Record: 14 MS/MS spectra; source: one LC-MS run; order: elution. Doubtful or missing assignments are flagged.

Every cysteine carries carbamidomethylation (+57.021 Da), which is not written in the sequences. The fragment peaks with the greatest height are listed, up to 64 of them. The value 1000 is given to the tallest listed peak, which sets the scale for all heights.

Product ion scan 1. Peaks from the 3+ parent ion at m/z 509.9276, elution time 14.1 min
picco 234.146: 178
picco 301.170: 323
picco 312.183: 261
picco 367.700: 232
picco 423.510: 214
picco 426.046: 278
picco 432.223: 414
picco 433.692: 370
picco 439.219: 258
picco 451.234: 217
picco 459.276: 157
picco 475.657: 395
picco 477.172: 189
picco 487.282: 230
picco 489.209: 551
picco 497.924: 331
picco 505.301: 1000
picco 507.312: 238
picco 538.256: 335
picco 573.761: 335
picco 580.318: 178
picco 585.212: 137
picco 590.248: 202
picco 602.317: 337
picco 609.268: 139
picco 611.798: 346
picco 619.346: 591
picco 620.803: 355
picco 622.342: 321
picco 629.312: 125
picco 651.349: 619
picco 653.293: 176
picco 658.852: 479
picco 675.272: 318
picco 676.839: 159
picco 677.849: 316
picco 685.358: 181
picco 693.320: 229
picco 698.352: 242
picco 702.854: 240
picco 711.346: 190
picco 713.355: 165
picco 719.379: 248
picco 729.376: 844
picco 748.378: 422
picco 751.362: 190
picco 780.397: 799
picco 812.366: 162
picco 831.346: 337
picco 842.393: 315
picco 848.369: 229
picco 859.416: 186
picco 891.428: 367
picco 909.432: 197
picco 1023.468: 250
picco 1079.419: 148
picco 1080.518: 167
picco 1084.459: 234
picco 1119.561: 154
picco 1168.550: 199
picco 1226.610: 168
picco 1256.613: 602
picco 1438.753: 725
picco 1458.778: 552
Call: ASIHELEENGTISK [almost certain]
Modifications: none
Elemental formula: C64H106N18O25
Precursor error: +2.2 ppm
Cleavages seen: 9 of 13
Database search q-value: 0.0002
Neutral mass: 1526.761 Da
Order not shown by the fragments: A1-S2, G10-I12, S13-K14
Ions assigned: 234.146 is y2, 301.170 is y6-H2O²⁺, 439.219 is y8²⁺, 487.282 is y5-H2O, 505.301 is y5, 538.256 is b5, 602.317 is y6-NH3, 619.346 is y6, 651.349 is b6, 676.839 is y12-NH3²⁺, 685.358 is y12²⁺, 748.378 is y7, 780.397 is b7, 859.416 is y8-H2O, 891.428 is b8-H2O, 909.432 is b8, 1023.468 is b9, 1119.561 is y10, 1256.613 is y11

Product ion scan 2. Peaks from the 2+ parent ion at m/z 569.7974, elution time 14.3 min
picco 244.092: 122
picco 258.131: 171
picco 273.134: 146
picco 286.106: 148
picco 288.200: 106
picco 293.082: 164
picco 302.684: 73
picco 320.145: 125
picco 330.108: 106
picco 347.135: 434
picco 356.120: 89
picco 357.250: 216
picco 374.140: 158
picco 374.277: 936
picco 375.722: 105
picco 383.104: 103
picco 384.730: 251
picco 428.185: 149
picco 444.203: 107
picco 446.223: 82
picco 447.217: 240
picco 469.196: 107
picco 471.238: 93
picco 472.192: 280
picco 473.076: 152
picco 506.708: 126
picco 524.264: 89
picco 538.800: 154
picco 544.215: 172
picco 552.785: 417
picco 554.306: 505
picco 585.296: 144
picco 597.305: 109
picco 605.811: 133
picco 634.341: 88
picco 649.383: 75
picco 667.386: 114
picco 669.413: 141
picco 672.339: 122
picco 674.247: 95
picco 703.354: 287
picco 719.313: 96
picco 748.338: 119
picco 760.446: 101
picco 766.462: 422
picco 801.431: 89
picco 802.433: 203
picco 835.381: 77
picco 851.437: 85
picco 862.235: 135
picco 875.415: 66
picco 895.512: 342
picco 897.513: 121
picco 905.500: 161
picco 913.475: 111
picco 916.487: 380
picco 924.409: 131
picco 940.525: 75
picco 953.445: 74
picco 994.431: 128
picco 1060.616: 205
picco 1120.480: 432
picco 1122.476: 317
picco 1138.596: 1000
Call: NEEVLEHLR [highly likely]
Modifications: none
Elemental formula: C48H79N15O17
Precursor error: +2.1 ppm
Cleavages seen: 5 of 8
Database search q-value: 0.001
Neutral mass: 1137.580 Da
Order not shown by the fragments: N1-E2, E6-H7, L8-R9
Ions assigned: 244.092 is b2, 288.200 is y2, 554.306 is y4, 585.296 is b5, 649.383 is y5-H2O, 667.386 is y5, 766.462 is y6, 895.512 is y7, 1138.596 is precursor

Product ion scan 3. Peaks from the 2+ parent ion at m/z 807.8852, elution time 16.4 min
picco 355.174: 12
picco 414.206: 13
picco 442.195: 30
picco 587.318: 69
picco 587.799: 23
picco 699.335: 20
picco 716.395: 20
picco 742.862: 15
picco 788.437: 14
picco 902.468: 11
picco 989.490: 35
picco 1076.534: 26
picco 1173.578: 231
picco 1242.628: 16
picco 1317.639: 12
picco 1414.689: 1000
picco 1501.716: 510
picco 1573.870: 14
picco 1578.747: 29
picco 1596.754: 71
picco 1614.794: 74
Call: (+42.01)-ASPGSPSSDAQQEAIK [almost certain]
Modifications: acetylation on the N-terminus
Elemental formula: C66H107N19O28
Precursor error: +1.6 ppm
Cleavages seen: 8 of 15
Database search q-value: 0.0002
Neutral mass: 1613.756 Da
Order not shown by the fragments: G4-S5, D9-A10, Q11-K16
Ions assigned: 442.195 is b5, 699.335 is y14-NH3²⁺, 716.395 is y6, 902.468 is y8, 989.490 is y9, 1076.534 is y10, 1173.578 is y11, 1317.639 is y13, 1414.689 is y14, 1501.716 is y15

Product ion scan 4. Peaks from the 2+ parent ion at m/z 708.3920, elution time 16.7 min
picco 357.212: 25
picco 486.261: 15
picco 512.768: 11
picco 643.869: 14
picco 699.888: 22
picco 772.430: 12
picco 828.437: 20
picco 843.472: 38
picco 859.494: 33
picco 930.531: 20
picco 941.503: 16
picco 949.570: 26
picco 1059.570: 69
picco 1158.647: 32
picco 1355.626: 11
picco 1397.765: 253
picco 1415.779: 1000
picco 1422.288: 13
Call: EKVEAGDVITINK [almost certain]
Modifications: none
Elemental formula: C61H106N16O22
Precursor error: +1.9 ppm
Cleavages seen: 6 of 12
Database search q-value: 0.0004
Neutral mass: 1414.769 Da
Order not shown by the fragments: G6-I9, T10-K13
Ions assigned: 357.212 is b3, 486.261 is b4, 512.768 is b10-H2O²⁺, 643.869 is y12²⁺, 699.888 is precursor-NH3²⁺, 859.494 is y8, 930.531 is y9, 941.503 is b9, 1059.570 is y10, 1158.647 is y11, 1415.779 is precursor

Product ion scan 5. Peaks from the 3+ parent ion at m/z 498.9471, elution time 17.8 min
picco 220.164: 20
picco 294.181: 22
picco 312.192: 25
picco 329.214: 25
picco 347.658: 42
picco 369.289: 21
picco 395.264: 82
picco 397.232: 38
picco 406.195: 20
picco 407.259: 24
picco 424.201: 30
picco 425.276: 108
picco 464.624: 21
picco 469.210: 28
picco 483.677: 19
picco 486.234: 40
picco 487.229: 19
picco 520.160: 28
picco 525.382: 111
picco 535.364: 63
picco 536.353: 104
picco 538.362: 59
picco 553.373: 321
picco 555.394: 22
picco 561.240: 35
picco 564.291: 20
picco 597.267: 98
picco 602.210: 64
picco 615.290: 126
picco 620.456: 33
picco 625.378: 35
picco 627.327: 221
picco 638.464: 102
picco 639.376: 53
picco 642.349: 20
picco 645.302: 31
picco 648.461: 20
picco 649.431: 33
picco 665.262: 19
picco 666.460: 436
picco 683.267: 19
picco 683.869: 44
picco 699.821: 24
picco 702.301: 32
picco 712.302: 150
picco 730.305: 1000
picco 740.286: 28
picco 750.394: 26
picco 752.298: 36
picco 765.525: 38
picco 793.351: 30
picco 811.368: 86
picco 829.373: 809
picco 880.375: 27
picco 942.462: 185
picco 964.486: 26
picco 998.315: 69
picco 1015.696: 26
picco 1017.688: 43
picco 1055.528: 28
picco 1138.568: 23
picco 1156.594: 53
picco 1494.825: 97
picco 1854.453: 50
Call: KLPTILVDEDSHK [almost certain]
Modifications: none
Elemental formula: C66H111N17O22
Precursor error: +7.0 ppm
Cleavages seen: 7 of 12
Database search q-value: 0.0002
Neutral mass: 1493.819 Da
Order not shown by the fragments: T4-I5, D8-E9, D10-K13
Ions assigned: 294.181 is internal-LPT-H2O, 312.192 is internal-LPT, 425.276 is internal-LPTI, 469.210 is y4-NH3, 486.234 is y4, 525.382 is a5, 535.364 is b5-H2O, 536.353 is b5-NH3, 553.373 is b5, 597.267 is y5-H2O, 627.327 is y11²⁺, 638.464 is a6, 639.376 is internal-PTILVD, 649.431 is b6-NH3, 666.460 is b6, 683.869 is y12²⁺, 712.302 is y6-H2O, 730.305 is y6, 765.525 is b7, 811.368 is y7-H2O, 829.373 is y7, 942.462 is y8, 1156.594 is y10, 1494.825 is precursor

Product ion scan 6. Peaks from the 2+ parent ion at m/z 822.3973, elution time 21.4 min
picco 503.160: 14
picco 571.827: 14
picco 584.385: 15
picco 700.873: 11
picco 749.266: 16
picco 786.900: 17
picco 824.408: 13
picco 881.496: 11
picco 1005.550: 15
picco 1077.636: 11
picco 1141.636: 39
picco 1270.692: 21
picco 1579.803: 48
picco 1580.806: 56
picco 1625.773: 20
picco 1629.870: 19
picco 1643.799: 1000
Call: (+42.01)-SDEEPVDVM(+15.99)PAIRK [about even]
Neutral mass: 1642.780 Da
Ions assigned: 503.160 is b4, 584.385 is y5, 1077.636 is y10-CH4SO, 1141.636 is y10, 1270.692 is y11, 1643.799 is precursor

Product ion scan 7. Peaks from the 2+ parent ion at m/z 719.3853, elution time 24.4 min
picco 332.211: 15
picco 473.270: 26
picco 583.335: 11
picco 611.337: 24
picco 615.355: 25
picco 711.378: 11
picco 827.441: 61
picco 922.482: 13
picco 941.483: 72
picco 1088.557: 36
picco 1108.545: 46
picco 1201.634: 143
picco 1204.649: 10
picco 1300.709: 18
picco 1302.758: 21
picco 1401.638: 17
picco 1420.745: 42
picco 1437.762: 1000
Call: HVLFNPDVNLNR [almost certain]
Modifications: none
Elemental formula: C64H100N20O18
Precursor error: +2.5 ppm
Cleavages seen: 7 of 11
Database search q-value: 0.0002
Neutral mass: 1436.756 Da
Order not shown by the fragments: P6-D7, N9-R12
Ions assigned: 332.211 is b3-H2O, 583.335 is a5, 611.337 is b5, 615.355 is y5, 827.441 is y7, 922.482 is b8, 941.483 is y8, 1088.557 is y9, 1201.634 is y10, 1300.709 is y11, 1437.762 is precursor

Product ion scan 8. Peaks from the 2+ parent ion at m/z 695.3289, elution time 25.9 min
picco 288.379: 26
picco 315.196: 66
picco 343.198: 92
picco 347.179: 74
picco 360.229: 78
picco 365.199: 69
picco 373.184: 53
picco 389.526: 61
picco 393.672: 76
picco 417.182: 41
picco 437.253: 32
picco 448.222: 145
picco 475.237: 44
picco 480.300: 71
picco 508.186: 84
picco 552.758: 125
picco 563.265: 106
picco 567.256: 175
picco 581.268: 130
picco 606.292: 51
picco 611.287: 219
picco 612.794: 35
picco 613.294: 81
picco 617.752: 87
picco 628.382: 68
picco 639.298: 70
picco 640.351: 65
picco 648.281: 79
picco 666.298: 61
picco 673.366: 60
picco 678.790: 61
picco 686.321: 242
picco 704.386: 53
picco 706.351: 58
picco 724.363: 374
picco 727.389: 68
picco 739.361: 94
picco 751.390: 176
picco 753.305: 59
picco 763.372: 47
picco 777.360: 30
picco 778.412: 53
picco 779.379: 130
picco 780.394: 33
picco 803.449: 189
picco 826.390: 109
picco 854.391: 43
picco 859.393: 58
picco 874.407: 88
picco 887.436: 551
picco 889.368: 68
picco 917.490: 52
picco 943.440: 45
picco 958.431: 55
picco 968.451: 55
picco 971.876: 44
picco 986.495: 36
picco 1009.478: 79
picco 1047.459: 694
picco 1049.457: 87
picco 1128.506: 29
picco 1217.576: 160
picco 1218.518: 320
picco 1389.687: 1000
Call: ATGLCYLYADSR [almost certain]
Modifications: only the fixed ones
Elemental formula: C60H92N16O20S
Precursor error: +2.7 ppm
Cleavages seen: 7 of 11
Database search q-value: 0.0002
Neutral mass: 1388.643 Da
Order not shown by the fragments: A1-T2, G3-L4, A9-D10, S11-R12
Ions assigned: 343.198 is b4, 448.222 is y4, 611.287 is y5, 648.281 is b6-H2O, 666.298 is b6, 686.321 is precursor-H2O²⁺, 706.351 is y6-H2O, 724.363 is y6, 751.390 is a7, 779.379 is b7, 887.436 is y7, 1047.459 is y8, 1128.506 is b10, 1217.576 is y10

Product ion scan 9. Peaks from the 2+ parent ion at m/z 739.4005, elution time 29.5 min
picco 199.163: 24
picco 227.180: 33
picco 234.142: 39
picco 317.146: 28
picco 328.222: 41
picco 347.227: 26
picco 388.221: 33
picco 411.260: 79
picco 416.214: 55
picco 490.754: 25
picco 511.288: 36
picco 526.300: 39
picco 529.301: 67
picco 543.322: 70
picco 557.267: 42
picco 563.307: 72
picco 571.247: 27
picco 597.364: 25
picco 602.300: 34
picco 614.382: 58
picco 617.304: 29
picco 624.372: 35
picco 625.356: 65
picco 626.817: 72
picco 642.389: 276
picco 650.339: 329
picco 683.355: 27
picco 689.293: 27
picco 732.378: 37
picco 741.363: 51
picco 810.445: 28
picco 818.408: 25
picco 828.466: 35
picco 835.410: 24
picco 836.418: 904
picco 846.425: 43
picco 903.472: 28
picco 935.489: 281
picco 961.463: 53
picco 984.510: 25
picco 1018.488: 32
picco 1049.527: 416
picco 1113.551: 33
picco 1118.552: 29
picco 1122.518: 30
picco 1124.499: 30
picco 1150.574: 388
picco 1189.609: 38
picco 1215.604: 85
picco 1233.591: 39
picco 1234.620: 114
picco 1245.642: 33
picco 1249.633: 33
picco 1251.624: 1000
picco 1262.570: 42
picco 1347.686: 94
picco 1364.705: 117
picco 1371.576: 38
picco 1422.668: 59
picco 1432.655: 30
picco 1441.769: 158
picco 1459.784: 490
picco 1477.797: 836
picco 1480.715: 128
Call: IITTNVWSSELSK [almost certain]
Modifications: none
Elemental formula: C66H108N16O22
Precursor error: +2.7 ppm
Cleavages seen: 10 of 12
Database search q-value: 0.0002
Neutral mass: 1476.786 Da
Order not shown by the fragments: S9-E10, S12-K13
Ions assigned: 234.142 is y2, 317.146 is internal-TTN, 328.222 is b3, 347.227 is y3, 411.260 is b4-H2O, 416.214 is internal-TTNV, 543.322 is b5, 563.307 is y5, 617.304 is y11-H2O²⁺, 624.372 is b6-H2O, 625.356 is b6-NH3, 642.389 is b6, 650.339 is y6, 810.445 is b7-H2O, 818.408 is y7-H2O, 828.466 is b7, 836.418 is y7, 935.489 is y8, 984.510 is b9-H2O, 1049.527 is y9, 1113.551 is b10-H2O, 1150.574 is y10, 1233.591 is y11-H2O, 1251.624 is y11, 1347.686 is y12-NH3, 1364.705 is y12, 1477.797 is precursor

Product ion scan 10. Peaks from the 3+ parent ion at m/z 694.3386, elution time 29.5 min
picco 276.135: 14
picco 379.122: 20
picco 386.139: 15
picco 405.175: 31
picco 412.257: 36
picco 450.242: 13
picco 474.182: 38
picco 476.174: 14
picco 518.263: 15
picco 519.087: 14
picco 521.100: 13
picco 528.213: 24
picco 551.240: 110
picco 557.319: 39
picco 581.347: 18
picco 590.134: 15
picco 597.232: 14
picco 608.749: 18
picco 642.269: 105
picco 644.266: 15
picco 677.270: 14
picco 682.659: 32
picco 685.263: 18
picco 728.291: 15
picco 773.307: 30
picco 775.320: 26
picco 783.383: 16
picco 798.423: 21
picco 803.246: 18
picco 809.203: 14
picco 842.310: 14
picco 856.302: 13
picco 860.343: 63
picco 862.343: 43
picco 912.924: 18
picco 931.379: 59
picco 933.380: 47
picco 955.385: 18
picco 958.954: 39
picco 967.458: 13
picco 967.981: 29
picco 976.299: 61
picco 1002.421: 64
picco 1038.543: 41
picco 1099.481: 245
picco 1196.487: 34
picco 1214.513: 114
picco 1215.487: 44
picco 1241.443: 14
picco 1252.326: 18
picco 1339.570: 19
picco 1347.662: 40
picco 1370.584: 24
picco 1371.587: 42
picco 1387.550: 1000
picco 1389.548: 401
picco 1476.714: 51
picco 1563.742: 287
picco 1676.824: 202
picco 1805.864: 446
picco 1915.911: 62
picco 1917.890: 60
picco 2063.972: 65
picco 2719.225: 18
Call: FQEISEAYDVLNDPERR [almost certain]
Modifications: none
Elemental formula: C90H137N25O32
Precursor error: +3.8 ppm
Cleavages seen: 8 of 16
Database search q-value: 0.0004
Neutral mass: 2079.994 Da
Order not shown by the fragments: A7-V10, L11-D13, P14-R17
Ions assigned: 276.135 is b2, 405.175 is b3, 450.242 is y7²⁺, 518.263 is b4, 557.319 is y4, 958.954 is y16-NH3²⁺, 967.458 is y16²⁺, 1347.662 is y11, 1476.714 is y12, 1563.742 is y13, 1676.824 is y14, 1805.864 is y15, 1915.911 is y16-H2O

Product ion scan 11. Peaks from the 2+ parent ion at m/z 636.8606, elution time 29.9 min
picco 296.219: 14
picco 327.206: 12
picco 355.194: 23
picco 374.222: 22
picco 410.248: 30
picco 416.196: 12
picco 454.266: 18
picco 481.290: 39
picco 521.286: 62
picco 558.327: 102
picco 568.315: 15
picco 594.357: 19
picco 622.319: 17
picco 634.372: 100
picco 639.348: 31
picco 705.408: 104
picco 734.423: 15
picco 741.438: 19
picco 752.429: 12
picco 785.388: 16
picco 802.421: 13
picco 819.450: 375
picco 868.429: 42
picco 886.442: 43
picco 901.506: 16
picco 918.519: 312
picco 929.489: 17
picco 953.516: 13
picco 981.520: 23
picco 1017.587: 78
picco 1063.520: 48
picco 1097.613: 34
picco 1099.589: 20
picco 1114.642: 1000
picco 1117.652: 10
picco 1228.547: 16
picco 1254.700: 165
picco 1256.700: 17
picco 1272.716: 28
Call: GTPVVNALFAQR [almost certain]
Modifications: none
Elemental formula: C57H93N17O16
Precursor error: +6.3 ppm
Cleavages seen: 7 of 11
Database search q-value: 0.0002
Neutral mass: 1271.707 Da
Order not shown by the fragments: G1-T2, F9-R12
Ions assigned: 327.206 is a4, 355.194 is b4, 454.266 is b5, 521.286 is y4, 568.315 is b6, 622.319 is b7-NH3, 634.372 is y5, 639.348 is b7, 705.408 is y6, 734.423 is b8-H2O, 752.429 is b8, 802.421 is y7-NH3, 819.450 is y7, 918.519 is y8, 953.516 is b10-NH3, 1017.587 is y9, 1097.613 is y10-NH3, 1114.642 is y10, 1272.716 is precursor

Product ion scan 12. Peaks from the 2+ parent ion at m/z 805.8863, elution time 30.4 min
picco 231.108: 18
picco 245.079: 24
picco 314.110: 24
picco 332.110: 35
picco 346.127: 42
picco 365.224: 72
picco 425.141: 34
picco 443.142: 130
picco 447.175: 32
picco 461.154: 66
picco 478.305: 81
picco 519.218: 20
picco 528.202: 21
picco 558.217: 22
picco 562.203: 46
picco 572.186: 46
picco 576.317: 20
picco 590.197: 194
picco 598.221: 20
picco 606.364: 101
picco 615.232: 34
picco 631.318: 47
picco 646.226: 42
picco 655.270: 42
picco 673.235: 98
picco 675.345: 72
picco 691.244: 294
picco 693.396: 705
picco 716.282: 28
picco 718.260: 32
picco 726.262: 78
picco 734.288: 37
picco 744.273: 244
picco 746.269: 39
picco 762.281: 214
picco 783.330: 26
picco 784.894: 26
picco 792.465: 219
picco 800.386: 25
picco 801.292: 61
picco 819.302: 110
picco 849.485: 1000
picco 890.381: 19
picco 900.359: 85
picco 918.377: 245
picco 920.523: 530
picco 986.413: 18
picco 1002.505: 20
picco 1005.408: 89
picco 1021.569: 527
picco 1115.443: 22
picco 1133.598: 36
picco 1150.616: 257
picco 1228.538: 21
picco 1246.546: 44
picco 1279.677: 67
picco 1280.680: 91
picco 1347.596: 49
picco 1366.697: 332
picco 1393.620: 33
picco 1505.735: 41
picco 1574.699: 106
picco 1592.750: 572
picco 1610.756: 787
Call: DESEETAGVSQLFAK [almost certain]
Modifications: none
Elemental formula: C68H107N17O28
Precursor error: +6.8 ppm
Cleavages seen: 12 of 14
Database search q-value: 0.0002
Neutral mass: 1609.758 Da
Order not shown by the fragments: D1-E2, A14-K15
Ions assigned: 245.079 is b2, 332.110 is b3, 346.127 is internal-ESE, 365.224 is y3, 443.142 is b4-H2O, 447.175 is internal-SEET, 461.154 is b4, 478.305 is y4, 562.203 is a5, 572.186 is b5-H2O, 590.197 is b5, 606.364 is y5, 673.235 is b6-H2O, 675.345 is y13-NH3²⁺, 691.244 is b6, 693.396 is y6, 734.288 is a7, 744.273 is b7-H2O, 762.281 is b7, 792.465 is y7, 801.292 is b8-H2O, 819.302 is b8, 849.485 is y8, 890.381 is a9, 900.359 is b9-H2O, 918.377 is b9, 920.523 is y9, 1005.408 is b10, 1021.569 is y10, 1115.443 is b11-H2O, 1133.598 is y11-NH3, 1150.616 is y11, 1228.538 is b12-H2O, 1246.546 is b12, 1366.697 is y13, 1393.620 is b13, 1610.756 is precursor

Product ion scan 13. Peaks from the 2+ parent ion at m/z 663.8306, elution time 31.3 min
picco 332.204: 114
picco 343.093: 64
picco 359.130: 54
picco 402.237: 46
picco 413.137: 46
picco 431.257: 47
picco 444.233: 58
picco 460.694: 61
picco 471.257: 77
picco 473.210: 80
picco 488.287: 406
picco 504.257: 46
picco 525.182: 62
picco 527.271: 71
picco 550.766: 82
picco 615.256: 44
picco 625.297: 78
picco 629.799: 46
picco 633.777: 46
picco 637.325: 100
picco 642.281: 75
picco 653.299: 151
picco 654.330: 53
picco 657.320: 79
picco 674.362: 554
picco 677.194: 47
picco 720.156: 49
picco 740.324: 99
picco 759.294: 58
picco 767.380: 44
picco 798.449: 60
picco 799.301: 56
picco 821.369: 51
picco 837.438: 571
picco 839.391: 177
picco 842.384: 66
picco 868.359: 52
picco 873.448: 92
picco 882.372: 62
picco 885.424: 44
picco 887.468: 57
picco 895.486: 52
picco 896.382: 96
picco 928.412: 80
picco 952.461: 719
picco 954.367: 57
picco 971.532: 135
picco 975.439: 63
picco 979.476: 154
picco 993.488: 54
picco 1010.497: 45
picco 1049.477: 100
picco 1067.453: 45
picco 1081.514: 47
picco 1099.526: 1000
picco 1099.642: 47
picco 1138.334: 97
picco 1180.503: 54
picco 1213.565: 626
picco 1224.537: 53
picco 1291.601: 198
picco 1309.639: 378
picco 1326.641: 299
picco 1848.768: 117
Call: INFDYWGVQGK [almost certain]
Modifications: none
Elemental formula: C63H87N15O17
Precursor error: +4.7 ppm
Cleavages seen: 7 of 10
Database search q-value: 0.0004
Neutral mass: 1325.647 Da
Order not shown by the fragments: V8-K11
Ions assigned: 431.257 is y4, 471.257 is y5-NH3, 473.210 is b4-NH3, 488.287 is y5, 625.297 is a5, 653.299 is b5, 674.362 is y6, 821.369 is b6-H2O, 837.438 is y7, 896.382 is b7, 952.461 is y8, 1081.514 is y9-H2O, 1099.526 is y9, 1213.565 is y10

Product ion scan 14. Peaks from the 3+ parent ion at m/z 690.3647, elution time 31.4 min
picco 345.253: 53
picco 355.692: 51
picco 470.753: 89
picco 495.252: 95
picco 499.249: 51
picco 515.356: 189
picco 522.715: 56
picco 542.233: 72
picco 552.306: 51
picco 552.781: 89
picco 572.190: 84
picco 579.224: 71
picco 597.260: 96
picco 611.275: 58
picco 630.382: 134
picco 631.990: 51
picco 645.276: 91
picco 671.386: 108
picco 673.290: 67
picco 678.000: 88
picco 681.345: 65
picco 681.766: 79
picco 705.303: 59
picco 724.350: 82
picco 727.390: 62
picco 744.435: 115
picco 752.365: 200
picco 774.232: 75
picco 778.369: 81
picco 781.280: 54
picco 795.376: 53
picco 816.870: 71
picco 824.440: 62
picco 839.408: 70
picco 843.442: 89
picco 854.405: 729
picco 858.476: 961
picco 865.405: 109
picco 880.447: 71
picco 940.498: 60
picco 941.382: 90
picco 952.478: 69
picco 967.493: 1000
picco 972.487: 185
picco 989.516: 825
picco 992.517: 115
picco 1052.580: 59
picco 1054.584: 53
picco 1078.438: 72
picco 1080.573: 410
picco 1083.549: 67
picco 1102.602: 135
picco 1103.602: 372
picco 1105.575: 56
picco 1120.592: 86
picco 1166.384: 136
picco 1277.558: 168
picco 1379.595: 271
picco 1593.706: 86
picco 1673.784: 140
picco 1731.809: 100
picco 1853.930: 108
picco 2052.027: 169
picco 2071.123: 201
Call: SKPGFSSYILMNNDGIVVK [almost certain]
Modifications: none
Elemental formula: C93H149N23O28S
Precursor error: +2.9 ppm
Cleavages seen: 9 of 18
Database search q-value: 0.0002
Neutral mass: 2068.072 Da
Order not shown by the fragments: S1-K2, P3-Y8, G15-I16, V17-K19
Ions assigned: 345.253 is y3, 495.252 is y9²⁺, 515.356 is y5, 630.382 is y6, 727.390 is y7-NH3, 744.435 is y7, 854.405 is b8, 858.476 is y8, 967.493 is b9, 972.487 is y9-NH3, 989.516 is y9, 1052.580 is a10, 1080.573 is b10, 1102.602 is y10, 1593.706 is b15-H2O, 1853.930 is y17

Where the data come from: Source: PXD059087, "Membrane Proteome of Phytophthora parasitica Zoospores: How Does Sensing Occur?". The sample originates from Phytophthora nicotianae. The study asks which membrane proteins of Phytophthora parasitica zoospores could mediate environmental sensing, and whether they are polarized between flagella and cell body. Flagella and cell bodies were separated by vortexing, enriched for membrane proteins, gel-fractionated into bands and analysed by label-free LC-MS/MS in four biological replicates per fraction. The sample: material: zoospore flagella membrane fraction; time: zoospore stage; medium: V8 liquid medium, then 2% water agar for 7 days, zoospores released in water; extract: membrane-enriched (Mem-PER), SDS-PAGE gel band in-gel tryptic digest. Cleavage enzyme: trypsin. Recorded on timsTOF Pro.